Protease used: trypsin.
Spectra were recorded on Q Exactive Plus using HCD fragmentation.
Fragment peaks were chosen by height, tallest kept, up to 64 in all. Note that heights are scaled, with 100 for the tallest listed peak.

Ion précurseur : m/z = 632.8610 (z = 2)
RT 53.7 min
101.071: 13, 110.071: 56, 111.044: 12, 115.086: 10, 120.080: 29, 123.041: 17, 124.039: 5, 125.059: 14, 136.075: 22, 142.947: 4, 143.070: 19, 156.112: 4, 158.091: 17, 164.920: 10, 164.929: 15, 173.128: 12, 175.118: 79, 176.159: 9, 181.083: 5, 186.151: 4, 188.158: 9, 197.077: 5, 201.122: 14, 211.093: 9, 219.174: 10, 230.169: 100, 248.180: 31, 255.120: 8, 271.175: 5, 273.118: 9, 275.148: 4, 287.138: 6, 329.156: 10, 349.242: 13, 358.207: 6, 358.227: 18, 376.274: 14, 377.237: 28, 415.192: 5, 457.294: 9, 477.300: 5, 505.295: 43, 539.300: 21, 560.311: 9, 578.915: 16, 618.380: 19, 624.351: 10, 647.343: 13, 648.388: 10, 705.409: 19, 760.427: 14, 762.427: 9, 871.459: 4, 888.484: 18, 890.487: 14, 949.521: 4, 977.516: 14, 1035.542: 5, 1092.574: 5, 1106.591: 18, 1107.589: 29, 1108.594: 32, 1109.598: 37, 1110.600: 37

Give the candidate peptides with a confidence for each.
(+229.16)-FQLSGQSIR (confident, 99%)

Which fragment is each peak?
175.12	y1
560.31	y5
647.34	y6
760.43	y7
888.48	y8
377.24	b1
505.30	b2
618.38	b3
705.41	b4
762.43	b5
890.49	b6
977.52	b7
158.09	y1-NH3
271.18	y2-NH3
358.21	y3-NH3
871.46	y8-NH3
349.24	a1
477.30	a2
949.52	a7
624.35	parent-NH3²⁺
273.12	internal SGQ
101.07	immonium Q
120.08	immonium F
230.17	whole tag

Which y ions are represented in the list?
y1, y5, y6, y7 and y8.

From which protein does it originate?
Centrosomal protein 192 (Cep192, E9Q4Y4), residues 2361 to 2369; it is shared, with other genes numbering 1.

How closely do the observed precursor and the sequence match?
Expected m/z 632.8642; deviation -5.0 ppm.

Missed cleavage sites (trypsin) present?
Count: 0.